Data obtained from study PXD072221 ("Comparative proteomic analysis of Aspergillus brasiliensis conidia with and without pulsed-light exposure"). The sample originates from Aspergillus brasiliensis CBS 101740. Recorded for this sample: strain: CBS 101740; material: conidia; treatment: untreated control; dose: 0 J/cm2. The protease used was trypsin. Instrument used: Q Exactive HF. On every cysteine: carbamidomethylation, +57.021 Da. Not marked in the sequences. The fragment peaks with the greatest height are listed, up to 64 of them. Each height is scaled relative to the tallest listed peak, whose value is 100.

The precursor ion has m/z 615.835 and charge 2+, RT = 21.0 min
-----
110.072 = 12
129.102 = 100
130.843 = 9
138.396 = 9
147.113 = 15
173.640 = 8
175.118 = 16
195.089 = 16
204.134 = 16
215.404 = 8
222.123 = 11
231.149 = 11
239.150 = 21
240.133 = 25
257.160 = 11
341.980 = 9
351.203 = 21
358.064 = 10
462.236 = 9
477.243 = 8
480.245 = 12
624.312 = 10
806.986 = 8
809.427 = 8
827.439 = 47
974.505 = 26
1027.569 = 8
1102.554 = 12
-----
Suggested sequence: KQFPLHEFGK (confident, 99%)
Chemical formula: C59H87N15O14
Protein match: Catalase core domain-containing protein (ASPBRDRAFT_208500, A0A1L9UDN4)
Order taken from the database: P4-H6
Identified fragments: 110.072 is Imm-H | 129.102 is y1-H2O | 147.113 is y1 | 204.134 is y2 | 239.150 is b2-H2O | 240.133 is b2-NH3 | 257.160 is b2 | 351.203 is y3 | 462.236 is y4-H2O | 477.243 is internal-PLHE | 480.245 is y4 | 624.312 is internal-PLHEF | 809.427 is y7-H2O | 827.439 is y7 | 974.505 is y8 | 1102.554 is y9